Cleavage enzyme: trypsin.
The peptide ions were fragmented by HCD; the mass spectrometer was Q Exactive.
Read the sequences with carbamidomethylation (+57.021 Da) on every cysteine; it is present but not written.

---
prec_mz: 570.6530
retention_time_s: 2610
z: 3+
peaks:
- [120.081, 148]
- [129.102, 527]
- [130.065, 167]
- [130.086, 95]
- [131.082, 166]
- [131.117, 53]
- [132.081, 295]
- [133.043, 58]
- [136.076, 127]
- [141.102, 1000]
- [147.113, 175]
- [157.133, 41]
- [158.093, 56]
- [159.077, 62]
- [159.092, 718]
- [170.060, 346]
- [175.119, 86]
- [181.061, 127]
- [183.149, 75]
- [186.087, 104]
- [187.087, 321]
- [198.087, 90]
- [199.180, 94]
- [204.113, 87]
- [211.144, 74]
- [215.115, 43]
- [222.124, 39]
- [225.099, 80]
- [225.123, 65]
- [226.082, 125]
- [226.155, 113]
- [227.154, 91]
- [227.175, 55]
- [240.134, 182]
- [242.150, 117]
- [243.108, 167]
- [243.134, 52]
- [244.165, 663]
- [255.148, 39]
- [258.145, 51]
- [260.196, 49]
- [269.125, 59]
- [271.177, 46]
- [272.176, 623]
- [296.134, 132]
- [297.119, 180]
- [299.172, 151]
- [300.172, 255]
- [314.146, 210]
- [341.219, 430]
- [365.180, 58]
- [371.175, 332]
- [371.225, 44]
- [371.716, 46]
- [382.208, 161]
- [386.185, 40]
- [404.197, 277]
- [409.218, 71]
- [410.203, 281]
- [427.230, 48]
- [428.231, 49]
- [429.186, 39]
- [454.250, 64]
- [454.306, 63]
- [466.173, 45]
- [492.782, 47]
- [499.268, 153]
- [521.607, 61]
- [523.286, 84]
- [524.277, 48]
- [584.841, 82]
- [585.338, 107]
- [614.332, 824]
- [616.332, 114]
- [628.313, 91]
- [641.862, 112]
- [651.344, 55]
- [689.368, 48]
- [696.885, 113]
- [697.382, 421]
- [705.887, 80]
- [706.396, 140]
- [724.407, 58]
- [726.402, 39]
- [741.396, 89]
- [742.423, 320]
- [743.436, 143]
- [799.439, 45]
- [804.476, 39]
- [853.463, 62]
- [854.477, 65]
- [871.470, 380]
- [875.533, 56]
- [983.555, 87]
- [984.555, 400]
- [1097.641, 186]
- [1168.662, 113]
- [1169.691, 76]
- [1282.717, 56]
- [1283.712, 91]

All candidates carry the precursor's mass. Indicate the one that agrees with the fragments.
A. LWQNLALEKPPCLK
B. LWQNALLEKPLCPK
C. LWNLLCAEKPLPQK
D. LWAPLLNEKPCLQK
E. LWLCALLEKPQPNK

LWQNALLEKPLCPK, candidate B.

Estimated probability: 99%
Interpreted peaks: y1-H2O at 129.102 | y1-NH3 at 130.086 | imm. C(cam) at 133.043 | y1 at 147.113 | imm. W at 159.092 | y2-H2O at 226.155 | y2 at 244.165 | a2 at 272.176 | int. NAL at 299.172 | b2 at 300.172 | int. QNA at 314.146 | int. PLC at 371.175 | y6++ at 371.716 | y3-H2O at 386.185 | y3 at 404.197 | y7-H2O++ at 427.230 | b3 at 428.231 | int. WQN at 429.186 | y8++ at 492.782 | y4-H2O at 499.268 | y10++ at 584.841 | y10++ M+1 at 585.338 | y5 at 614.332 | y11++ at 641.862 | y12-H2O++ at 696.885 | y12-NH3++ at 697.382 | y12++ at 705.887 | b6 at 726.402 | y6 at 742.423 | y7-H2O at 853.463 | y7 at 871.470 | y8 at 984.555 | y9 at 1097.641 | y10 at 1168.662 | y11 at 1282.717